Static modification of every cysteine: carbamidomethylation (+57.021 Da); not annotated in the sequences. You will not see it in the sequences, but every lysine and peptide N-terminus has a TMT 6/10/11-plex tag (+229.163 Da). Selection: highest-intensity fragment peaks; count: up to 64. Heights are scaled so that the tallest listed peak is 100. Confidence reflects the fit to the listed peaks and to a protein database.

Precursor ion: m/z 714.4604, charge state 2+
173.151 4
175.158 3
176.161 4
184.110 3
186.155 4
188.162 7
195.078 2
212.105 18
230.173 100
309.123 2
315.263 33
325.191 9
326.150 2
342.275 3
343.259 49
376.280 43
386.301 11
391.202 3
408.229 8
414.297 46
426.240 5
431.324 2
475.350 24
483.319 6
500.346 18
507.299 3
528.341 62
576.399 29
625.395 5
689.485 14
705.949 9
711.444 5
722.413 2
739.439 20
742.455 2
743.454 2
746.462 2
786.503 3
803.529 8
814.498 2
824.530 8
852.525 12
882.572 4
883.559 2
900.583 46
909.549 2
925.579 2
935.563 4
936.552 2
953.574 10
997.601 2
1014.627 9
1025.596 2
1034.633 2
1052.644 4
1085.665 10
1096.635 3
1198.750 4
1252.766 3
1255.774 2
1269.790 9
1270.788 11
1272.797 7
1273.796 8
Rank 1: LANPNLTVK (99%)
Modifications: only the fixed ones
Elemental formula: C59[13C]8H116N14[15N]2O17
Theoretical neutral mass: 1426.8913 Da
Error: +10.4 ppm
Matched intensity: 85%
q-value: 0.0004
Protein: Beta-lactamase domain protein (Dhaf_1187, B8G130)
Residues: 276-284
Peak annotations: 376.280 = y1 +K, 475.350 = y2 +V, 576.399 = y3 +T, 689.485 = y4 +L, 803.529 = y5 +N, 900.583 = y6 +P, 1014.627 = y7 +N, 1085.665 = y8 +A, 343.259 = b1 +L, 414.297 = b2 +A, 528.341 = b3 +N, 625.395 = b4 +P, 739.439 = b5 +N, 852.525 = b6 +L, 953.574 = b7 +T, 1052.644 = b8 +V, 786.503 = y5-NH3, 882.572 = y6-H2O, 883.559 = y6-NH3, 997.601 = y7-NH3, 722.413 = b5-NH3, 935.563 = b7-H2O, 936.552 = b7-NH3, 1034.633 = b8-H2O, 315.263 = a1, 386.301 = a2, 500.346 = a3, 711.444 = a5, 824.530 = a6, 925.579 = a7, 705.949 = parent-NH3++, 184.110 = int NP-CO, 212.105 = int NP, 325.191 = int PNL, 326.150 = int NPN, 426.240 = int PNLT, 230.173 = whole tag

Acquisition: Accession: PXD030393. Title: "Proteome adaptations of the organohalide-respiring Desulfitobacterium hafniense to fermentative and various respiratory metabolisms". Taxon: Desulfitobacterium hafniense DCB-2. Experimental condition: strain: DCB-2; material: cells; extract: OFF-Gel peptide fraction; fraction: 12. Proteolytic enzyme: trypsin. Acquisition details: instrument Orbitrap Fusion Lumos, fragmentation HCD.